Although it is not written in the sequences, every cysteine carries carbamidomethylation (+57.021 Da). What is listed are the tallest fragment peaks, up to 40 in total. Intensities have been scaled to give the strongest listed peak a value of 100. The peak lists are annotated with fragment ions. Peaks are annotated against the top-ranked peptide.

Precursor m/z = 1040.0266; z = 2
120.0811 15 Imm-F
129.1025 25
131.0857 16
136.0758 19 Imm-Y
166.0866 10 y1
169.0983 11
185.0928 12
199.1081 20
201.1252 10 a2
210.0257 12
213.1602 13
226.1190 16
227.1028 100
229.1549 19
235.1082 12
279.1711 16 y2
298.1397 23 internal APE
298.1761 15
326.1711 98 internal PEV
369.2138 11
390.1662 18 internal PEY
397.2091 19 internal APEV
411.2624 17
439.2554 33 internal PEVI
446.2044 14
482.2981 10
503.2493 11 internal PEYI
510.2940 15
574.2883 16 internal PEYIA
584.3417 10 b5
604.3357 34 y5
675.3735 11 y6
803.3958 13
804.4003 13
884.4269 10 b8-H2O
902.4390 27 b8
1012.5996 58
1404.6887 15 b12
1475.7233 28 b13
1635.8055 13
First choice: IDKQVCGTPEYIAPEVIF (0.90)
Mods: only the fixed ones
Molecular formula: C95H147N21O29S
Theoretical neutral mass: 2078.0394 Da
Cleavages seen: 6 of 17
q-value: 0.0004

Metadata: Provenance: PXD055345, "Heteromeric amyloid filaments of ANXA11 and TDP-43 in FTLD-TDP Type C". Source species: Homo sapiens. Conditions of this sample: material: prefrontal cortex, sarkosyl-insoluble filament extract; clinical group: FTLD-TDP type C; extract: sarkosyl-insoluble, chymotrypsin digest; fraction: 3. Digestion: chymotrypsin. Mass spectrometer Q Exactive Plus, fragmentation HCD.